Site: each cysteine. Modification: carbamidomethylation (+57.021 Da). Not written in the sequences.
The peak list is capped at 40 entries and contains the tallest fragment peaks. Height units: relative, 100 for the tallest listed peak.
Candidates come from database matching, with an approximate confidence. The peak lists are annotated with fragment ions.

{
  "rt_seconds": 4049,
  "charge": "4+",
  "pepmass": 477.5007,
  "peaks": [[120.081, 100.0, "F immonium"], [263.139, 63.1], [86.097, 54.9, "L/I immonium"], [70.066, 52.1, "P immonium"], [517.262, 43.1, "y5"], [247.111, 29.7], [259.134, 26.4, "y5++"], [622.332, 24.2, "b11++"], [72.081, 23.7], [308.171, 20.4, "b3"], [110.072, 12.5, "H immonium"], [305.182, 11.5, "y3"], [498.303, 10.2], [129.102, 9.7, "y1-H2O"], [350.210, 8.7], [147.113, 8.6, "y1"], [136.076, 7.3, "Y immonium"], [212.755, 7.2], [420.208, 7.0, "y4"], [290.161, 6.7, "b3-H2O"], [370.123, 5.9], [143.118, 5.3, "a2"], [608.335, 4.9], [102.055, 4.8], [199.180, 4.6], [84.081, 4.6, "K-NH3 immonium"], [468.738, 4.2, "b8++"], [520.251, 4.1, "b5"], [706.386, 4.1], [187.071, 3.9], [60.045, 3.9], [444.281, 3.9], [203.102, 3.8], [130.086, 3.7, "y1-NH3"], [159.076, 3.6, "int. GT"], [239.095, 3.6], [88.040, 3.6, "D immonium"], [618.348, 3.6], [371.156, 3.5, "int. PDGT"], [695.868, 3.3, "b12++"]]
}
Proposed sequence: GIHPDPYRPPLFPDGTK (prob. 99%)
PTMs: none | Calculated monoisotopic mass: 1905.9737 Da | Share of listed intensity explained: 69% | Bond coverage: 8 of 16 | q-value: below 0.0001 | Protein match: NADH dehydrogenase [ubiquinone] 1 beta subcomplex subunit 9 (CNAG_02403, J9VUR5) | Position in protein: 74-90 | Protein's organism: Cryptococcus neoformans | Precursor neutral mass: 1905.974 Da | Order not fixed by the main ion series: G1-H3, P4-D5, P6-R8, P9-L11, G15-T16

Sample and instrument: The biological source of the sample is Cryptococcus neoformans VNI. For digestion, trypsin was used. Which instrument? Q Exactive HF.